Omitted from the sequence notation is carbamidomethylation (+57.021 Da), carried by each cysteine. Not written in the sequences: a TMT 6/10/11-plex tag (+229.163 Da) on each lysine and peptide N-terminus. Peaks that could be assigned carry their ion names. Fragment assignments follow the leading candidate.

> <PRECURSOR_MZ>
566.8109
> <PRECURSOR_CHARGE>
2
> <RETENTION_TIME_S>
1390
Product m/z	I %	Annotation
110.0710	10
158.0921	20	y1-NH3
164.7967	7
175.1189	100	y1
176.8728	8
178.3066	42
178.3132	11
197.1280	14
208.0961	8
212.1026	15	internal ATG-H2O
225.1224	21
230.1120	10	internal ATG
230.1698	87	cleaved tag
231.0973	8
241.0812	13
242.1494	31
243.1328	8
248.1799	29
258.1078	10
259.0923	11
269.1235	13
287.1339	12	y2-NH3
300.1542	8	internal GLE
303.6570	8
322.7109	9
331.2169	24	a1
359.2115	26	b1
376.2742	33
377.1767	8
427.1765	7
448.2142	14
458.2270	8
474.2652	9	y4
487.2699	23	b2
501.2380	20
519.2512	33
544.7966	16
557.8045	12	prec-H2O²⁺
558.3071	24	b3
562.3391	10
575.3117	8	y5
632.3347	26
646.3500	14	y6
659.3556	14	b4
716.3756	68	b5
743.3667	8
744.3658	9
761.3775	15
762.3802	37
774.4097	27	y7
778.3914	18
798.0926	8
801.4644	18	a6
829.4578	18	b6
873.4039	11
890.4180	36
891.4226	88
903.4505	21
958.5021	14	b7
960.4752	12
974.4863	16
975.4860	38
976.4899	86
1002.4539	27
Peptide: EQATGLER
Confidence: 99%
Modifications: only the fixed ones; Elemental formula: C44[13C]4H82N13[15N]O17; Precursor mass error: -1.3 ppm; Backbone bonds with an ion: 7 of 7; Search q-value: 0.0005; Cleavage: one end was not made by the enzyme

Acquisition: Derived from Mus musculus. Jejunal tissue lysed by bead-beating, trypsin digested, TMT 6-plex labelled, C18 nanoLC 120 min gradient, Orbitrap Fusion Lumos with MS2 and MS3 (SPS) acquisition. The sample: material: jejunal tissue. Proteins were subjected to digestion with trypsin. Tandem mass spectra were obtained on Orbitrap Fusion Lumos by means of HCD fragmentation.